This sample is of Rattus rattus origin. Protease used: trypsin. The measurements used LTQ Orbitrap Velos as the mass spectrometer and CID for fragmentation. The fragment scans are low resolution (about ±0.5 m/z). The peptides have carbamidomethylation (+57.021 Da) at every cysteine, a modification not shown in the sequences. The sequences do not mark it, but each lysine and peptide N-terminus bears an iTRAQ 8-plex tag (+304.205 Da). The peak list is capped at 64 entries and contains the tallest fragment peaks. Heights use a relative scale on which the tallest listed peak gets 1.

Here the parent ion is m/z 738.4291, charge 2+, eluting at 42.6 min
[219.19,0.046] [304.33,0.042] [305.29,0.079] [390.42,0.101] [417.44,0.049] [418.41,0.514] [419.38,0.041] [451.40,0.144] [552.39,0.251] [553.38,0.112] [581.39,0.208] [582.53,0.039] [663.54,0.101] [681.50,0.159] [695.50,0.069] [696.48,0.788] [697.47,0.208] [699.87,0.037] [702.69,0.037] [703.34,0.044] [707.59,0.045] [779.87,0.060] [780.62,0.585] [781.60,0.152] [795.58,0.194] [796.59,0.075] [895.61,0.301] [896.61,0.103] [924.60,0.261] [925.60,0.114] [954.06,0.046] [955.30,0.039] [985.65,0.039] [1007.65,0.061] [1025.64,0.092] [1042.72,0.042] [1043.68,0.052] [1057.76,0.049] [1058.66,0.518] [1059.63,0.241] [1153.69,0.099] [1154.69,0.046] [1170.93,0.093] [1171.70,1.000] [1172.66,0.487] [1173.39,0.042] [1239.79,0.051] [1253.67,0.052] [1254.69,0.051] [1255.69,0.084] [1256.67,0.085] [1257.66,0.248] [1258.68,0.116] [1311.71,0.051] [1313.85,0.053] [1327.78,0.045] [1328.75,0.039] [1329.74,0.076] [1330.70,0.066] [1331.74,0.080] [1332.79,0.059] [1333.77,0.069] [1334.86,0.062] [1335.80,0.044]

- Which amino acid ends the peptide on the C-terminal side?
  K, that is, lysine.

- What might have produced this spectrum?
  LYDVETK
Reliability: secure, 99%

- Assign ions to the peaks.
  a1 at 390.42 | b1 at 418.41 | b1 isotope at 419.38 | y1 at 451.40 | y2 at 552.39 | b2 at 581.39 | b2 isotope at 582.53 | y3-H2O at 663.54 | y3 at 681.50 | b3 at 696.48 | b3 isotope at 697.47 | y4 at 780.62 | y4 isotope at 781.60 | b4 at 795.58 | b4 isotope at 796.59 | y5 at 895.61 | y5 isotope at 896.61 | b5 at 924.60 | b5 isotope at 925.60 | b6-H2O at 1007.65 | b6 at 1025.64 | y6 at 1058.66 | y6 isotope at 1059.63

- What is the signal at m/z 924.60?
  m/z 924.60 is due to b5, that is, the first 5 residues (LYDVE), charge 1+.

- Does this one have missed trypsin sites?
  No, none.